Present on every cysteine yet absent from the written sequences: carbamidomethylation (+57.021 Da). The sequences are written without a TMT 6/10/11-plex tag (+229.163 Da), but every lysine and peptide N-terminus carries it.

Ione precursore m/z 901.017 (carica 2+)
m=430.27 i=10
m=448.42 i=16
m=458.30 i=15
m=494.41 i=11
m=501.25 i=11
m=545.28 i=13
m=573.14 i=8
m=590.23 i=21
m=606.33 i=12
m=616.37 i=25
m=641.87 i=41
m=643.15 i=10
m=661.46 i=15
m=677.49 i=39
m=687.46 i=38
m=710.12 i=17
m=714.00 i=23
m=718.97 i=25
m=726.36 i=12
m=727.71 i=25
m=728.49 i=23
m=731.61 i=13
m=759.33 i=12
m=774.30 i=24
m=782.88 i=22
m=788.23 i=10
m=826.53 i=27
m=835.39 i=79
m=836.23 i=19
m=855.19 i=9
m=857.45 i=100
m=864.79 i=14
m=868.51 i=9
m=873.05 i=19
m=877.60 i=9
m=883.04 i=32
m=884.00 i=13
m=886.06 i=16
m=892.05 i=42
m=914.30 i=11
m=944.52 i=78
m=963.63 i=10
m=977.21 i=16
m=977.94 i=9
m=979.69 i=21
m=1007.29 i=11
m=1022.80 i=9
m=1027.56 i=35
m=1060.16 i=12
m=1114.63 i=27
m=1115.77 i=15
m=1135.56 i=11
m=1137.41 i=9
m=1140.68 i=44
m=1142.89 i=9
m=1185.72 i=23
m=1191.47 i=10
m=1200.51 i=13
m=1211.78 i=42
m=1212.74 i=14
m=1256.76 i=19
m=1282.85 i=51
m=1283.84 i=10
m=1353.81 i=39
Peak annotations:
  590.23 y6
  661.46 y7
  774.30 y8
  944.52 y10
  1114.63 y12
  1185.72 y13
  1256.76 y14
  458.30 b2
  545.28 b3
  616.37 b4
  687.46 b5
  857.45 b7
  1027.56 b9
  1140.68 b10
  1211.78 b11
  1282.85 b12
  1353.81 b13
  501.25 y5-H2O
  726.36 b6-H2O
  430.27 a2 or y4-H2O
  892.05 p-H2O^2
  1115.77 y12 isotope
  1212.74 b11 isotope
  1283.84 b12 isotope
Leading candidate: DLSAAGIGLLAAATQSL
Chance of being right: 99%
Close rivals: none close
Modified residues: only the fixed ones | Organism: Homo sapiens

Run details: Source species: Homo sapiens. The sample: strain: SH-SY5Y; material: cell lysate; extract: streptavidin enrichment of probe-labelled proteins. Peptides were generated by digestion with trypsin. Which instrument and fragmentation? Orbitrap Fusion Lumos and CID. MS2 resolution: low (0.5 m/z tolerance).